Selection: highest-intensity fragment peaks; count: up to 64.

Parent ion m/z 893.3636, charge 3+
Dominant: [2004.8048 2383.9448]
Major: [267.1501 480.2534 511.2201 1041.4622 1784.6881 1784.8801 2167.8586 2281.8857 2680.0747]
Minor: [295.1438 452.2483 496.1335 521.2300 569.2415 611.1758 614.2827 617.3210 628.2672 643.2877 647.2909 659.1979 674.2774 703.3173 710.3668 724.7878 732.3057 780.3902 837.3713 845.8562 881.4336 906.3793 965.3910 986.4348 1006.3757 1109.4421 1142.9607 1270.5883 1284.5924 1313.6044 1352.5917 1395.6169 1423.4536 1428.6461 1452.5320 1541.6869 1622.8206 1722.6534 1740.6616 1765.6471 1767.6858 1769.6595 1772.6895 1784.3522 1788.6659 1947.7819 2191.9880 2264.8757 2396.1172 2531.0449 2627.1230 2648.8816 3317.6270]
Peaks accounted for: y5 (480.25) | y6 (617.32) | y7 (780.39) | y8 (881.43) | y9 (1041.46) | y9++ (521.23) | y11++ (614.28) | y12 (1284.59) | y14 (1541.69) | y17 (1947.78) | y18 (2004.80) | y19 (2167.86) | y21 (2383.94) | y22 (2531.04) | b2 (295.14) | b4 (511.22) | b5 (674.28) | b8 (1006.38) | y13-NH3 (1395.62) | y17-H2O++ (965.39) | y20-H2O (2264.88) | a2 (267.15)
Sequences that fit:
* FFTDYGC(+57.02)DMEQGSVC(+57.02)TYHPGAVH	confident
PTMs: carbamidomethylation on C7 and carbamidomethylation on C15
Chemical formula: C116H160N30O38S3
Calculated mass: 2677.0672 Da
Error: +0.7 ppm
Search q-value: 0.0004
Precursor neutral mass: 2677.069 Da
Peptide ends: one end was not made by the enzyme

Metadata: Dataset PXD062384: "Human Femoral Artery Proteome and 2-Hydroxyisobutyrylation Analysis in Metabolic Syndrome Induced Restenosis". Species of origin: Homo sapiens. The study examines how metabolic syndrome relates to restenosis after stenting in peripheral arterial disease, profiling the proteome and lysine 2-hydroxyisobutyrylation (Khib) in human femoral artery tissue. Whole-proteome and Khib-modified peptide analyses were performed on restenotic vessels from patients with and without metabolic syndrome. Tissue ground in liquid nitrogen, lysed in Triton X-100 buffer with protease inhibitors, acetone precipitated, trypsin digested, reduced and alkylated, desalted on Strata X SPE; Khib peptide enrichment for the modification analysis; timsTOF Pro LC-MS/MS. Cleavage enzyme: trypsin. The data come from timsTOF Pro. Fragment m/z values are singly charged equivalents where a charge could be assigned, and as recorded otherwise.